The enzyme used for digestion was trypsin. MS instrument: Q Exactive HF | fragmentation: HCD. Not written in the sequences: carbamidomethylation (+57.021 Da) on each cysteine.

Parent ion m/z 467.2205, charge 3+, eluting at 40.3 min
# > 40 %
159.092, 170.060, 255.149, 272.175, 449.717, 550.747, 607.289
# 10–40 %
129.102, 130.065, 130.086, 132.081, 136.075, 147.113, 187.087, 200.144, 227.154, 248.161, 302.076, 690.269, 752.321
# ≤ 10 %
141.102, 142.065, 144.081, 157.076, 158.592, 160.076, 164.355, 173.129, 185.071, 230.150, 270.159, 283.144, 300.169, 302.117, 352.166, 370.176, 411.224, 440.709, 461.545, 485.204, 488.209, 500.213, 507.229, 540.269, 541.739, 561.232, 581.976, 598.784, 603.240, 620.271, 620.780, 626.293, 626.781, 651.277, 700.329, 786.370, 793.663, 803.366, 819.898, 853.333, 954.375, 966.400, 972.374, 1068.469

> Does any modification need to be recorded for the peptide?
No, none to report.

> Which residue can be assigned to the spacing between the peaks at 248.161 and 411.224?
Observed 163.063, residue mass 163.063, matched to tyrosine (Y).

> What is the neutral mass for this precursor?
The value is 1398.640 Da, the product of (m/z − 1.00728) and 3.

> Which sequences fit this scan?
- WISDSRDEYTK (firm, 99%)

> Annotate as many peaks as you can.
y1-H2O+ at 129.102, y1-NH3+ at 130.086, imm. Y at 136.075, y1+ at 147.113, imm. W at 159.092, y2-H2O+ at 230.150, y2+ at 248.161, a2+ at 272.175, b2+ at 300.169, y3+ at 411.224, y7-H2O++ at 440.709, y7++ at 449.717, prec-NH3+++ at 461.545, internal SRDE at 488.209, y8++ at 507.229, y4+ at 540.269, y9-H2O++ at 541.739, y9++ at 550.747, y10++ at 607.289, prec++ at 700.329

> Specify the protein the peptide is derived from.
Succinate dehydrogenase [ubiquinone] iron-sulfur subunit 1, mitochondrial (SDH2-1, Q8LBZ7), residues 226 to 236 (shared; other genes: 3).

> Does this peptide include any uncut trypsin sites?
1 (after R6).

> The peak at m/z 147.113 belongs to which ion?
The peak at m/z 147.113 belongs to y1+, i.e. the last residue (K), charge 1+.

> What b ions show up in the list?
b2.